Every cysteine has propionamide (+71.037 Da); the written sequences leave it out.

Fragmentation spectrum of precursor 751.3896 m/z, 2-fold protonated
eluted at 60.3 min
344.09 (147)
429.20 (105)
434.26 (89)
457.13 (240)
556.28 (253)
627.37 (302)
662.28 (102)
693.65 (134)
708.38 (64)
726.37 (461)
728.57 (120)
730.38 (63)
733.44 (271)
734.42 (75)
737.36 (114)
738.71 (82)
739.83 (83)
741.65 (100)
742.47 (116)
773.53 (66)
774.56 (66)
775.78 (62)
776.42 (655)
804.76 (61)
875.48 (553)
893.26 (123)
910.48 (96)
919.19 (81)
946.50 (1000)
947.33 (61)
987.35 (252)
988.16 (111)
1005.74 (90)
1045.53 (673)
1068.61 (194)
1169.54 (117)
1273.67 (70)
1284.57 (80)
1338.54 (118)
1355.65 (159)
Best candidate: DIDIVAVNDLTDAK (99%)
Modified residues: none | Formula: C64H108N16O25 | Precursor error: -1.7 ppm
What each peak is:
y4 434.26
y6 662.28
y7 776.42
y8 875.48
y9 946.50
y10 1045.53
y12 1273.67
b3 344.09
b4 457.13
b5 556.28
b6 627.37
b7 726.37
b10 1068.61
b11 1169.54
b12 1284.57
b13 1355.65
b7-18 708.38
b13-17 1338.54
a4 429.20
p-18(2+) 742.47
y9 M+1 947.33

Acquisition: Metaproteomics of a methanogenic limonene-degrading enrichment culture containing Methanosaeta and the Omnitrophica (OP3) epibiont Candidatus Velamenicoccus archaeovorus, to study its predatory metabolism. Two replicate cultures were split by differential centrifugation into three cell fractions (10kS cells, 100S aggregates, 100S cells), each separated by SDS-PAGE into 10 gel slices. The protease here was trypsin. These are CID spectra acquired on LTQ Orbitrap Velos. Fragment m/z values are accurate only to about 0.5.